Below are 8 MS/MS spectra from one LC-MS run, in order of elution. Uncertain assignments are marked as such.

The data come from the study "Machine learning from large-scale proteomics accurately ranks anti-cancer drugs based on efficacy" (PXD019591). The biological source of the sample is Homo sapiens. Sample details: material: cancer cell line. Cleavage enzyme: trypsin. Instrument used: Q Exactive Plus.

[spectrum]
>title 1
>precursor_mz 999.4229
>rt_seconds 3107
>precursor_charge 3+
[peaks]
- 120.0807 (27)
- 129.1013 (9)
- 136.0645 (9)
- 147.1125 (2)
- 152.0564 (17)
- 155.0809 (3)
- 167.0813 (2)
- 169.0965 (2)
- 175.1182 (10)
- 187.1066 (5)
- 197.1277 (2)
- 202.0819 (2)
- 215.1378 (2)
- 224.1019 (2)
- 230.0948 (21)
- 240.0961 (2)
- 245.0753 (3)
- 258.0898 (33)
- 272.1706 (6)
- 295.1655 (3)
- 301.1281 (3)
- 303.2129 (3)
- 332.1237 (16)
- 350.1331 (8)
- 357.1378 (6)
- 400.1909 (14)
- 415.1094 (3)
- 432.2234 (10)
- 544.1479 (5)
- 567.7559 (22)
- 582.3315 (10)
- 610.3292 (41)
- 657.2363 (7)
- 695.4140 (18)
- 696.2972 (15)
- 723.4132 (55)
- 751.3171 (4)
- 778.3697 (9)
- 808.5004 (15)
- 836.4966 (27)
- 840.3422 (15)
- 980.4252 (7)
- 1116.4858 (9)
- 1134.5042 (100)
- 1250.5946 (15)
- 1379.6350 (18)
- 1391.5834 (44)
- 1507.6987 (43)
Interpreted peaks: 295.17 -> y2, 432.22 -> y3, 778.37 -> y7, 980.43 -> y9, 1134.50 -> y11, 567.76 -> y11^2+, 1391.58 -> y13, 696.30 -> y13^2+, 400.19 -> b3, 610.33 -> b5, 723.41 -> b6, 836.50 -> b7, 1116.49 -> y11-18, 751.32 -> y14-18^2+, 1250.59 -> b11-98, 1379.64 -> b12-98, 1507.70 -> b13-98, 582.33 -> a5, 695.41 -> a6, 808.50 -> a7, 155.08 -> internal PG, 230.09 -> internal PC[Carbamidomethyl]-28, 245.08 -> internal DE, 258.09 -> internal PC[Carbamidomethyl], 301.13 -> internal HY, 357.14 -> internal PGSD
Top hit: RNEPIIIS[Phospho]DDDEQPC[Carbamidomethyl]PGSDTSSAHYI (strong, 90%)
Precursor mass error: -2.5 ppm; Matched intensity: 78%; Backbone bonds with an ion: 10 of 25; From protein: E3 ubiquitin-protein ligase SHPRH (SHPRH, Q149N8); Taxon: Homo sapiens; Peptide ends: one end was not made by the enzyme

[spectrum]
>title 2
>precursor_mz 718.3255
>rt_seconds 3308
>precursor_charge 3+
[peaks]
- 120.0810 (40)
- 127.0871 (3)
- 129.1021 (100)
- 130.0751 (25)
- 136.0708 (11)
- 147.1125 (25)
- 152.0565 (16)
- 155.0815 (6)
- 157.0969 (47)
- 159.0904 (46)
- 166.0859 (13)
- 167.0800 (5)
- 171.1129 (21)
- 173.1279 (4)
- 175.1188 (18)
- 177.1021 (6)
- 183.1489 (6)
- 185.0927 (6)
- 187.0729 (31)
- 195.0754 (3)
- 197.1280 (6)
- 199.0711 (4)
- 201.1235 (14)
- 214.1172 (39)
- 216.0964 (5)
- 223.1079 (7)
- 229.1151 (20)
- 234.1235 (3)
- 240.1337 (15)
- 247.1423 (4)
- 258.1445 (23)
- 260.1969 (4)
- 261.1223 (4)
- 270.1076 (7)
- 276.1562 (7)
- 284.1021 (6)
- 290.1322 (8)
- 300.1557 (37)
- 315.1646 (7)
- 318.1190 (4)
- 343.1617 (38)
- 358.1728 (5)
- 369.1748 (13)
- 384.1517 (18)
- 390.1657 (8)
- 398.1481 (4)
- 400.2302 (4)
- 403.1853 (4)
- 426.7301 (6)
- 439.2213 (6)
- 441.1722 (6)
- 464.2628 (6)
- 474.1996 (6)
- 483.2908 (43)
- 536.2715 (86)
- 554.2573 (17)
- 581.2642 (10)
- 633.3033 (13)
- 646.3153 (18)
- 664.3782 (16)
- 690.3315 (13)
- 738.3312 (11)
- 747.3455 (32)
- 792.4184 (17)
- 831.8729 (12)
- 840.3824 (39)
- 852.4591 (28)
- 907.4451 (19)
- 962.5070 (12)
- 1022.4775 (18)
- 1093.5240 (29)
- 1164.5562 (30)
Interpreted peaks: 147.11 -> y1, 276.16 -> y2, 439.22 -> y3, 536.27 -> y4, 792.42 -> y6, 907.45 -> y7, 1022.48 -> y8, 1093.52 -> y9, 1164.56 -> y10, 633.30 -> y11^2+, 690.33 -> y12^2+, 747.35 -> y13^2+, 840.38 -> y14^2+, 157.10 -> b1, 214.12 -> b2, 343.16 -> b3, 474.20 -> b4, 258.14 -> y2-18, 646.32 -> y5-18, 738.33 -> y13-18^2+, 831.87 -> y14-17^2+, 129.10 -> a1, 315.16 -> a3, 187.07 -> internal GE, 216.10 -> internal NT, 261.12 -> internal PY, 358.17 -> internal NTAA, 390.17 -> internal PYE, 159.09 -> W immonium
Top hit: [Carbamyl]-LGEMWNNTAADDKQPYEK (strong, 90%)
Precursor mass error: +0.7 ppm; Matched intensity: 59%; Backbone bonds with an ion: 16 of 17; From protein: High mobility group protein B1 (HMGB1, P09429); Taxon: Homo sapiens

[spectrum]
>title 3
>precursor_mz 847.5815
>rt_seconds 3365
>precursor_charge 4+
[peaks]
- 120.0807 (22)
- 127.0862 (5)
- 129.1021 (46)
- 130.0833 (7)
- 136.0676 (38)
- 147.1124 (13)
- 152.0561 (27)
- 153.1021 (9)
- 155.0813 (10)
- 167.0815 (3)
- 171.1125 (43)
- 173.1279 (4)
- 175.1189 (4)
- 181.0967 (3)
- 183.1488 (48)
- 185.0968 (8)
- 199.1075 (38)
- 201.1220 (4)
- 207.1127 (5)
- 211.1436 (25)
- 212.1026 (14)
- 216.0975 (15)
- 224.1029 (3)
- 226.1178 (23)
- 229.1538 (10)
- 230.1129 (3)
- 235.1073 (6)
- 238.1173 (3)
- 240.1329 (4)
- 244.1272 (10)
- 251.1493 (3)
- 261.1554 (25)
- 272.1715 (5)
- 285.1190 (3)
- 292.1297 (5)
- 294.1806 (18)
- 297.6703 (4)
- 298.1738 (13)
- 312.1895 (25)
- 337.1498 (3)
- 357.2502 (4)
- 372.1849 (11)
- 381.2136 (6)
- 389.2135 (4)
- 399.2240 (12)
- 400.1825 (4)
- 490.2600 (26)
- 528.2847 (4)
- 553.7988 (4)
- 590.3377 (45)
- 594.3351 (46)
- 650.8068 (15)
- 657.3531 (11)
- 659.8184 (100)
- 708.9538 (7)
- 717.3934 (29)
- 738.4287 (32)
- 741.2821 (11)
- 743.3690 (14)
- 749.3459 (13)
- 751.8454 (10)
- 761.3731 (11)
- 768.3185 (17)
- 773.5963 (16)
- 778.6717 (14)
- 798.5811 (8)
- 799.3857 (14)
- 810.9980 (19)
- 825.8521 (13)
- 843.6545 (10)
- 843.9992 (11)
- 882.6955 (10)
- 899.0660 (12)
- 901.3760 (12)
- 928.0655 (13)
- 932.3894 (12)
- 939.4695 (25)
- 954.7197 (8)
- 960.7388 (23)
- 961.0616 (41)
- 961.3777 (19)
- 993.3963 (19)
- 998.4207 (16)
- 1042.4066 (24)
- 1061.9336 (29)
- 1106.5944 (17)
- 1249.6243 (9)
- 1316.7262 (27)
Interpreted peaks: 147.11 -> y1, 261.16 -> y2, 389.21 -> y3, 490.26 -> y4, 717.39 -> y7, 659.82 -> y12^2+, 199.11 -> b2, 312.19 -> b3, 399.22 -> b4, 761.37 -> b7, 129.10 -> y1-18, 244.13 -> y2-17, 372.18 -> y3-17, 650.81 -> y12-18^2+, 751.85 -> y14-98^2+, 181.10 -> b2-18, 294.18 -> b3-18, 381.21 -> b4-18, 528.28 -> b5-18, 743.37 -> b7-18, 171.11 -> a2, 298.17 -> internal PLS, 120.08 -> F immonium
Top hit: TPLSFTNPLHS[Phospho]DDS[Phospho]DS[Phospho]DERNSDGAVTQNK (weak, 55%); else TPLSFTNPLHS[Phospho]DDS[Phospho]DSDERNS[Phospho]DGAVTQNK (very weak, 25%); else another sequence or form (very weak, 20%)

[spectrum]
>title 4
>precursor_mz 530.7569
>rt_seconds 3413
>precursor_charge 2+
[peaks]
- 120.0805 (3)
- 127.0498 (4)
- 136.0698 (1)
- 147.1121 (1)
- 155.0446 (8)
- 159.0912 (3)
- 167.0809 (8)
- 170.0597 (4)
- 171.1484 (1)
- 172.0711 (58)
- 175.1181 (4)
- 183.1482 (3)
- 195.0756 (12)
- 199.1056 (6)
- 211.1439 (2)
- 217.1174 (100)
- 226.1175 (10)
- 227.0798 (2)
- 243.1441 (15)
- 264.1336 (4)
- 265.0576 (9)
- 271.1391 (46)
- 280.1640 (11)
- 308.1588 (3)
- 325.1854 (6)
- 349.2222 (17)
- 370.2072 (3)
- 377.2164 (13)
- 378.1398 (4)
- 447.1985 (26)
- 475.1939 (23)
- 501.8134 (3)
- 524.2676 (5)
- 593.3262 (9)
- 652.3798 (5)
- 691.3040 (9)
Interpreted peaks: 217.12 -> y2, 691.30 -> y6, 172.07 -> b2, 271.14 -> b3, 370.21 -> b4, 199.11 -> y2-18, 593.33 -> y6-98, 155.04 -> b2-17, 243.14 -> a3, 183.15 -> internal PL-28, 211.14 -> internal PL, 265.06 -> internal PS[Phospho], 378.14 -> internal S[Phospho]PL, 475.19 -> internal PS[Phospho]PL
Top hit: GNVVPS[Phospho]PLPT (moderate, 65%); else another sequence or form (very weak, 35%)

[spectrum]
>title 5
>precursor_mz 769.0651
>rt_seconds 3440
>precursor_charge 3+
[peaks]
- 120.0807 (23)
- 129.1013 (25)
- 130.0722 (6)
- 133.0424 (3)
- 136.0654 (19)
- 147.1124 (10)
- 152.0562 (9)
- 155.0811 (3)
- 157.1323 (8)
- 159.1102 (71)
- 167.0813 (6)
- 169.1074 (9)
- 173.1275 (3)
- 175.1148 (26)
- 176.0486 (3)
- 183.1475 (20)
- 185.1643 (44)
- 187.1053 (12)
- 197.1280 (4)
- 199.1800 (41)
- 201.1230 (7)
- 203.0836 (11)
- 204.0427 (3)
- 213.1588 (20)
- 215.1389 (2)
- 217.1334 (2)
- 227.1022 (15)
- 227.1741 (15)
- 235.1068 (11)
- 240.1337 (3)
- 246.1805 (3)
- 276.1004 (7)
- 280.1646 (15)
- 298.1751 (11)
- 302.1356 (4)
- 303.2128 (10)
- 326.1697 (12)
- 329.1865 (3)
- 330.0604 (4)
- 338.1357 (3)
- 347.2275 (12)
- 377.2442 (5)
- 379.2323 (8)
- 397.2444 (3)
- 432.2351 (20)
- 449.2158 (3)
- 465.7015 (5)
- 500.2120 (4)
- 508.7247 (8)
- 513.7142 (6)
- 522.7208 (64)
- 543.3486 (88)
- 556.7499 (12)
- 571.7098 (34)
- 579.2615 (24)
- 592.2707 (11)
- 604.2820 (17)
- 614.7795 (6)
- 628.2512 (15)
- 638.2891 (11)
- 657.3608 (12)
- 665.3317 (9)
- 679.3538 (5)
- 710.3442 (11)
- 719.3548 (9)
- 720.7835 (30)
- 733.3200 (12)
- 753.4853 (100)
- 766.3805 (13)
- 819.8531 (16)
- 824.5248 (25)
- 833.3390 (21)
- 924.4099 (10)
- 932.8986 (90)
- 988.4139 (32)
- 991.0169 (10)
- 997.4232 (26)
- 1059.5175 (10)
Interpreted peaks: 147.11 -> y1, 246.18 -> y2, 347.23 -> y3, 543.35 -> y5, 753.49 -> y7, 377.24 -> y7^2+, 824.52 -> y8, 227.17 -> b2, 129.10 -> y1-18, 215.14 -> y4-17^2+, 991.02 -> y19-98^2+, 199.18 -> a2, 280.16 -> internal PVT-18, 298.18 -> internal PVT, 326.17 -> internal PEV, 379.23 -> internal APIP, 397.24 -> internal PVTV, 592.27 -> internal PEVHE
Top hit: LLPEVHEDGS[Phospho]PNLAPIPVTVK (strong, 90%)
Precursor mass error: -1.4 ppm; Matched intensity: 31%; Backbone bonds with an ion: 7 of 20; From protein: Nuclear factor of activated T-cells, cytoplasmic 1 (NFATC1, O95644); Taxon: Homo sapiens

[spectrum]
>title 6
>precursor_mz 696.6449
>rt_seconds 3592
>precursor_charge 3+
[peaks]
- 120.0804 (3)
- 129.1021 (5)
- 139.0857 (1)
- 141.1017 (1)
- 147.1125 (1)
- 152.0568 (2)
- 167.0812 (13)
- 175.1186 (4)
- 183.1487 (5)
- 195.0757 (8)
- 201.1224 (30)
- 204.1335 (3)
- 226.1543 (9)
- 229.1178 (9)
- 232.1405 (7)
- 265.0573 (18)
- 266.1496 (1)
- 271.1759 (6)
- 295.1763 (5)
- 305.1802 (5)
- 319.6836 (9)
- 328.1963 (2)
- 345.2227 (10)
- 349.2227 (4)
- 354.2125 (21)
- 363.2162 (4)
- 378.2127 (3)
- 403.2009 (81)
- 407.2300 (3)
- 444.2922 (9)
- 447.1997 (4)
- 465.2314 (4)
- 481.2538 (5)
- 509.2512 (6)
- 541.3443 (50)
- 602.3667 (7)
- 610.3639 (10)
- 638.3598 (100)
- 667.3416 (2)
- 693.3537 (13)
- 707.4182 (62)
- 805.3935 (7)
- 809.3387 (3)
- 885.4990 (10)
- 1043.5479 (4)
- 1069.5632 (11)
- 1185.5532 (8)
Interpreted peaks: 175.12 -> y1, 232.14 -> y2, 345.22 -> y3, 444.29 -> y4, 541.34 -> y5, 271.18 -> y5^2+, 805.39 -> y7, 403.20 -> y7^2+, 229.12 -> b2, 809.34 -> b7, 328.20 -> y3-17, 610.36 -> y6-98, 707.42 -> y7-98, 354.21 -> y7-98^2+, 1185.55 -> b11-98, 201.12 -> a2, 226.15 -> internal PK, 265.06 -> internal S[Phospho]P
Top hit: DLSTS[Phospho]PKPS[Phospho]PIPS[Phospho]PVLGR (weak, 45%); else DLS[Phospho]TSPKPS[Phospho]PIPS[Phospho]PVLGR (very weak, 25%); else DLST[Phospho]SPKPS[Phospho]PIPS[Phospho]PVLGR (very weak, 15%); else DLS[Phospho]TS[Phospho]PKPSPIPS[Phospho]PVLGR (very weak, 5%)
From protein: EH domain-binding protein 1 (EHBP1, Q8NDI1); Taxon: Homo sapiens

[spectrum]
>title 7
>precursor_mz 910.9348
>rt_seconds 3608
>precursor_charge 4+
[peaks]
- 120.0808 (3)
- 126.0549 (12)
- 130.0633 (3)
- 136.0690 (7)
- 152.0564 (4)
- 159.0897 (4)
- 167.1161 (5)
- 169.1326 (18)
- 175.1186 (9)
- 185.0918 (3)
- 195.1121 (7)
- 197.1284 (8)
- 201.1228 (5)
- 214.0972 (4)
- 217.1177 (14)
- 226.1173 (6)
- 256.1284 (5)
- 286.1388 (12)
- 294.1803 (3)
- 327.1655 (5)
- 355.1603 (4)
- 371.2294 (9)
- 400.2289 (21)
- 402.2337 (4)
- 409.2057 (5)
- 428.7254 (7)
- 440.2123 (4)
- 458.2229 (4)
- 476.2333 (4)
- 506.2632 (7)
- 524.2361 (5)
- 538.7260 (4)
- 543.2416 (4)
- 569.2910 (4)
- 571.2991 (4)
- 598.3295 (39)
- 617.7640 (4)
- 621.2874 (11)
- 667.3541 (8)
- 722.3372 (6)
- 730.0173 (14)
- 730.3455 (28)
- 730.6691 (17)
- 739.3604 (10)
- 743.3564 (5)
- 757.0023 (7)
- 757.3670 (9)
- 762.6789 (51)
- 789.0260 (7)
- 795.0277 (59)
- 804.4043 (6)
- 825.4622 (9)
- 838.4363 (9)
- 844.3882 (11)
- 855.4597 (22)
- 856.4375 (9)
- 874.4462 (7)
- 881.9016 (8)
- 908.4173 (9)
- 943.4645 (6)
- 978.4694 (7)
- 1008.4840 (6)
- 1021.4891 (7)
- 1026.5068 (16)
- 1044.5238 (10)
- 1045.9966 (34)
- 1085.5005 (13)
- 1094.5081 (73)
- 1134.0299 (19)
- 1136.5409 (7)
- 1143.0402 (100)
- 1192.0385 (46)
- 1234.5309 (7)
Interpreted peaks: 175.12 -> y1, 400.23 -> y3, 598.33 -> y5, 538.73 -> y9^2+, 1234.53 -> y11, 617.76 -> y11^2+, 881.90 -> y15^2+, 762.68 -> y20^3+, 1192.04 -> y21^2+, 795.03 -> y21^3+, 286.14 -> b3, 874.45 -> b9, 667.35 -> y6-98, 804.40 -> y7-98, 978.47 -> y9-98, 1136.54 -> y11-98, 1046.00 -> y19-98^2+, 1143.04 -> y21-98^2+, 569.29 -> b6-18, 757.37 -> b8-18, 856.44 -> b9-18, 943.46 -> b10-18, 1044.52 -> b11-18, 167.12 -> internal PP-28, 169.13 -> internal PV-28, 195.11 -> internal PP, 197.13 -> internal PV, 201.12 -> internal IS, 226.12 -> internal PQ, 294.18 -> internal PVP, 327.17 -> internal TPQ, 409.21 -> internal PPVD, 506.26 -> internal PPPVD, 524.24 -> internal PPVDD, 621.29 -> internal PPPVDD, 159.09 -> W immonium
Top hit: IGDISTSTVSTPVPPPVDDTWLQSASSHS[Phospho]PTPQR (strong, 85%); else another sequence or form (very weak, 15%)
Precursor mass error: +0.2 ppm; Matched intensity: 59%; Backbone bonds with an ion: 10 of 33; From protein: Dynamin-2 (DNM2, P50570); Taxon: Homo sapiens; Peptide ends: one end was not made by the enzyme

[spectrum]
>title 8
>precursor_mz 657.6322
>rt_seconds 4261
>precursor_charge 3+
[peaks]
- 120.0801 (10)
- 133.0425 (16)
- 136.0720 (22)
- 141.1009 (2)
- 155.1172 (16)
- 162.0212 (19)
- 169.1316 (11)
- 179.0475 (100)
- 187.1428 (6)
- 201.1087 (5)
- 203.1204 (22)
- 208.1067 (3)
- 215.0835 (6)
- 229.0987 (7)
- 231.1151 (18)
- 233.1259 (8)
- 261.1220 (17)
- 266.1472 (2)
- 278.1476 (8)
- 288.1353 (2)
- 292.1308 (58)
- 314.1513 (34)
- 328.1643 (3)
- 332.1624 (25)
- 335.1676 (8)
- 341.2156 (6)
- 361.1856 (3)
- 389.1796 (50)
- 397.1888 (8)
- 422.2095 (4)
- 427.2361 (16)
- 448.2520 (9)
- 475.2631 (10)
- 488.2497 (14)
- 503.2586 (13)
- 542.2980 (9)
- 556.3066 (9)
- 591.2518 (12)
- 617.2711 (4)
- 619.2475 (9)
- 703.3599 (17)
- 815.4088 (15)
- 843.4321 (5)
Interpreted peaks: 179.05 -> y1, 292.13 -> y2, 488.25 -> y4, 231.12 -> b2, 332.16 -> b3, 542.30 -> b5, 314.15 -> b3-18, 427.24 -> b4-18, 815.41 -> b7-18, 203.12 -> a2, 229.10 -> internal PM, 233.13 -> internal PY-28, 261.12 -> internal PY, 389.18 -> internal PYQ, 397.19 -> internal PMPA, 617.27 -> internal PYQPM, 619.25 -> internal PASS[Phospho]PV, 133.04 -> C(cam) immonium
Top hit: VMTIPYQPMPASS[Phospho]PVIC[Carbamidomethyl] (moderate, 70%); else VMTIPYQPMPAS[Phospho]SPVIC[Carbamidomethyl] (very weak, 20%)
From protein: Poly(rC)-binding protein 1 (PCBP1, Q15365); Taxon: Homo sapiens